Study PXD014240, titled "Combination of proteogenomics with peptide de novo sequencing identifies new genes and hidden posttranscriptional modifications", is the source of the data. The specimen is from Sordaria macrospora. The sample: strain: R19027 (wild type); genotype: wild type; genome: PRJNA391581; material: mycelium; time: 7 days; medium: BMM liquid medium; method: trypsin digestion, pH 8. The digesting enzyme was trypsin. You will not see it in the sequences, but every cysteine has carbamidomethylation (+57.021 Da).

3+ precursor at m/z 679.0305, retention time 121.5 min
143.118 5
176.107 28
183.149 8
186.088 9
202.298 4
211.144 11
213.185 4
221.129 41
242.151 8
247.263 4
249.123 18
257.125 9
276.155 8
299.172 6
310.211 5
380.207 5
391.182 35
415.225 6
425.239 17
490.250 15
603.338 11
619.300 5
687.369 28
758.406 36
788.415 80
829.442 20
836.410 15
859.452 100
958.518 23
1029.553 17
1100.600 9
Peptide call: FTPIVDYVAAVAGQLVDEK
Confidence: confident
Alternative assignments: n/a
Monoisotopic mass: 2034.0674 Da
Mass error: +1.1 ppm
Share of listed intensity explained: 80%
Backbone bonds with an ion: 11 of 18
Observed mass: 2034.070 Da
Residues the ladder does not order: F1-T2, P3-Y7, G13-Q14, E18-K19
Ion assignments: PI-CO internal (183.149), GQ internal (186.088), PI internal (211.144), a2 (221.129), QL internal (242.151), b2 (249.123), AGQ internal (257.125), y2 (276.155), GQL internal (299.172), PIV internal (310.211), y3 (391.182), PIVD internal (425.239), y4 (490.250), y5 (603.338), PIVDYV internal (687.369), y7 (788.415), b7 (836.410), y8 (859.452), y9 (958.518), y10 (1029.553), y11 (1100.600)